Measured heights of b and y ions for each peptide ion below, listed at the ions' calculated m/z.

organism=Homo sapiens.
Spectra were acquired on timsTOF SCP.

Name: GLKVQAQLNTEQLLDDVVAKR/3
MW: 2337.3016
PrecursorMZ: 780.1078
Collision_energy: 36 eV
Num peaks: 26
344.211 81 y6++
363.219 90 b7++
374.251 21 y3+
398.276 84 b4+
419.761 82 b8++
458.267 63 y8++
473.319 22 y4+
514.809 70 y9++
526.335 42 b5+
527.306 44 b10++
591.828 51 b11++
597.372 50 b6+
643.359 42 y11++
655.857 10 b12++
687.415 62 y6+
693.883 68 y12++
712.399 100 b13++
725.430 43 b7+
802.442 68 y7+
826.454 50 b15++
838.515 52 b8+
915.526 62 y8+
952.557 60 b9+
1020.558 41 y18++
1028.610 23 y9+
1156.668 53 y10+

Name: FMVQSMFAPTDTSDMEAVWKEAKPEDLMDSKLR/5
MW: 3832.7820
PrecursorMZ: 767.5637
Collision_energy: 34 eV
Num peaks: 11
279.116 79 b2+
503.330 67 y4+
506.243 71 b4+
593.275 65 b5+
602.306 100 y10++
724.316 22 b6+
766.393 51 y13++
830.440 73 y14++
862.482 65 y7+
871.384 62 b7+
977.508 50 y8+

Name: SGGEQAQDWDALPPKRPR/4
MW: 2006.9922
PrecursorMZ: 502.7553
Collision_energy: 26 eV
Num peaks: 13
327.214 100 y5++
331.125 87 b4+
375.740 94 y6++
428.273 24 y3+
432.282 51 y7++
459.183 35 b5+
467.801 81 y8++
525.314 95 y9++
530.221 37 b6+
618.354 50 y10++
653.421 6 y5+
750.473 31 y6+
959.385 15 b9+

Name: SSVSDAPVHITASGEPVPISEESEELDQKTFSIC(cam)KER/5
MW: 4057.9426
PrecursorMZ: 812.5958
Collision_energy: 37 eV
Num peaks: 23
304.162 58 y2+
361.172 51 b4+
470.239 70 y7++
476.199 45 b5+
497.254 70 b10++
547.236 63 b6+
583.296 73 b12++
592.287 99 y4+
655.323 51 b14++
705.371 65 y5+
706.354 95 y11++
719.844 37 b15++
743.357 49 b8+
768.370 48 b16++
792.403 100 y6+
827.417 57 y13++
880.416 29 b9+
935.454 52 y15++
939.472 48 y7+
993.500 81 b10+
1040.519 48 y8+
1064.497 48 y17++
1165.585 48 b12+

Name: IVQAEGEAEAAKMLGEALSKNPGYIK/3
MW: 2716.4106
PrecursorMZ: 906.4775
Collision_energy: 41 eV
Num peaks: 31
213.160 94 b2+
341.218 100 b3+
412.255 41 b4+
423.260 23 y3+
541.298 55 b5+
577.334 25 y5+
598.320 90 b6+
638.848 47 y12++
664.829 58 b13++
691.377 59 y6+
695.390 72 y13++
727.362 55 b7+
749.882 87 b15++
798.399 20 b8+
819.472 40 y7+
824.958 72 y15++
895.995 42 y17++
906.464 66 b18++
906.504 71 y8+
927.442 43 b9+
949.980 51 b19++
998.479 49 b10+
1019.588 23 y9+
1089.067 39 y21++
1090.625 10 y10+
1153.589 50 y22++
1189.107 55 y23++
1253.136 54 y24++
1276.690 41 y12+
1389.774 24 y13+
1441.736 11 b14+

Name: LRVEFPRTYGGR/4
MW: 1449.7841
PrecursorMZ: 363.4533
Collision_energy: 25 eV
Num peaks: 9
270.192 36 b2+
289.162 43 y3+
355.191 71 y6++
403.717 72 y7++
452.225 32 y4+
477.251 100 y8++
498.303 60 b4+
553.273 19 y5+
645.372 22 b5+

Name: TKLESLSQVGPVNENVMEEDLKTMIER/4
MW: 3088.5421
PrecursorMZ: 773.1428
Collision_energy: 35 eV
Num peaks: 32
304.162 32 y2+
325.171 47 y5++
336.700 34 b6++
343.234 32 b3+
417.246 40 y3+
444.245 32 b8++
445.760 55 y7++
472.277 37 b4+
493.779 63 b9++
503.273 22 y8++
548.286 26 y4+
559.309 29 b5+
567.795 100 y9++
620.351 13 b12++
632.316 43 y10++
649.334 42 y5+
672.393 59 b6+
697.836 81 y11++
747.371 34 y12++
759.425 14 b7+
777.429 29 y6+
804.392 43 y13++
868.913 26 y14++
887.483 29 b8+
925.935 57 y15++
975.469 32 y16++
986.552 27 b9+
1005.540 29 y8+
1023.995 26 y17++
1043.573 20 b10+
1052.506 17 y18++
1134.582 20 y9+

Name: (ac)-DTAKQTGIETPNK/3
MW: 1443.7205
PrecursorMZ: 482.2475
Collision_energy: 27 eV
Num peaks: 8
351.195 65 y6++
358.208 100 y3+
429.222 66 b8++
493.743 74 b9++
592.793 49 b11++
687.331 99 b6+
857.436 60 b8+
859.452 65 y8+

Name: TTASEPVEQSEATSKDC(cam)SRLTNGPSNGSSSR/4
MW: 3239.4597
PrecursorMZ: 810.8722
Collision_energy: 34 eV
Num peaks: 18
274.140 39 b3+
349.183 52 y3+
361.172 60 b4+
490.214 68 b5+
587.267 40 b6+
607.279 36 y6+
666.834 82 y13++
710.350 36 y14++
790.366 46 y15++
791.364 13 y8+
815.378 50 b8+
831.379 80 b16++
848.386 67 y9+
911.927 77 y17++
955.443 59 y18++
1106.006 100 y21++
1149.522 81 y22++
1213.552 41 y23++

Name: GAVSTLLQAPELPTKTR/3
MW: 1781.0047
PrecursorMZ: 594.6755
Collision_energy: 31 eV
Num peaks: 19
276.167 24 y2+
315.166 32 b4+
404.262 28 y3+
471.274 48 y8++
505.309 35 y4+
506.793 52 y9++
529.298 23 b6+
570.822 25 y10++
602.362 22 y5+
627.364 32 y11++
642.382 14 b7+
683.906 30 y12++
715.446 20 y6+
777.946 49 y14++
827.480 20 y15++
844.489 20 y7+
941.541 42 y8+
1012.579 100 y9+
1140.637 25 y10+

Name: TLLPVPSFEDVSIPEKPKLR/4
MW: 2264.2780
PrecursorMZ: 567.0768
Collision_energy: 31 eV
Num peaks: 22
215.139 63 b2+
288.203 32 y2+
321.227 90 y5++
328.223 64 b3+
416.298 66 y3+
425.276 14 b4+
434.274 49 y7++
490.816 74 y8++
513.351 82 y4+
524.344 69 b5+
534.332 91 y9++
583.866 67 y10++
641.380 33 y11++
641.446 100 y5+
708.429 43 b7+
770.488 47 y6+
822.951 79 y14++
855.497 32 b8+
867.541 64 y7+
871.478 66 y15++
980.625 22 y8+
1067.657 56 y9+

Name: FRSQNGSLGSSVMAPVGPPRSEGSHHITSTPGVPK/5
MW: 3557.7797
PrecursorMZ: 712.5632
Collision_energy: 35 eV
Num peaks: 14
244.166 53 y2+
260.137 7 b4++
345.670 38 b6++
445.728 100 b8++
497.308 45 y5+
518.793 57 y10++
633.310 31 b5+
690.332 14 b6+
760.370 28 b15++
777.364 36 b7+
786.436 9 y8+
890.448 14 b8+
942.490 17 y18++
947.469 22 b9+

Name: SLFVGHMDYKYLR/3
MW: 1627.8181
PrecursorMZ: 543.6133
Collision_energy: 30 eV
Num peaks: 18
348.192 45 b3+
371.716 29 y5++
429.229 61 y6++
451.266 56 y3+
494.750 24 y7++
563.279 48 y8++
579.361 25 y4+
591.790 100 y9++
641.324 51 y10++
641.341 42 b6+
714.858 23 y11++
742.425 5 y5+
772.381 26 b7+
857.452 19 y6+
887.408 14 b8+
988.492 33 y7+
1125.551 17 y8+
1182.572 21 y9+

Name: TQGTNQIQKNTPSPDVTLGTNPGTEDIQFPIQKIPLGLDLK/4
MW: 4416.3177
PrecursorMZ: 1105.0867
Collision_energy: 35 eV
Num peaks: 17
260.197 87 y2+
287.135 61 b3+
607.810 100 b11++
630.284 35 b6+
656.336 60 b12++
667.924 64 y12++
699.852 75 b13++
743.368 9 b7+
755.466 84 y7+
805.892 85 b15++
862.029 57 y15++
868.550 10 y8+
871.427 38 b8+
905.950 38 b17++
962.492 68 b18++
1304.223 24 y24++
1602.364 36 y30++